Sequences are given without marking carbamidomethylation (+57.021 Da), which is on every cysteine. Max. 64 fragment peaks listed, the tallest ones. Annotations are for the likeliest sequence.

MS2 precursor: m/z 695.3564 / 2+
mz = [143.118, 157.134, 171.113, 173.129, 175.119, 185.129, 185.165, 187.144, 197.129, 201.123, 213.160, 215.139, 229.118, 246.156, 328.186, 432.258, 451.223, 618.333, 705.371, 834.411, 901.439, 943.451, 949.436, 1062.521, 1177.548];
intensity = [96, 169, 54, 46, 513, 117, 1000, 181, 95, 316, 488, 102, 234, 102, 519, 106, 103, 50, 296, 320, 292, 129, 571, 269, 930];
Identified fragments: 185.165 a(2), 1177.548 y(10), 949.436 y(8), 328.186 b(3), 175.119 y(1), 213.160 b(2), 834.411 y(7), 201.123 int LD-CO, 705.371 y(6), 1062.521 y(9), 229.118 int LD, 432.258 y(4), 246.156 y(2), 143.118 int VA-CO, 171.113 int VA, 618.333 y(5)
Peptide candidates:
#1 VLDLDESWSVAR | near certain
Modifications: none
Mass error: +3.3 ppm
Measured neutral mass: 1388.698 Da
Residues whose order the peaks leave open: V1-L2, S9-V10

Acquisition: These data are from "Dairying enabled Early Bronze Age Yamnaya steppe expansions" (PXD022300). Sample details: organism: Homo sapiens; material: dental calculus (ancient). Proteins were cut into peptides with trypsin. Acquisition instrument: Q Exactive HF.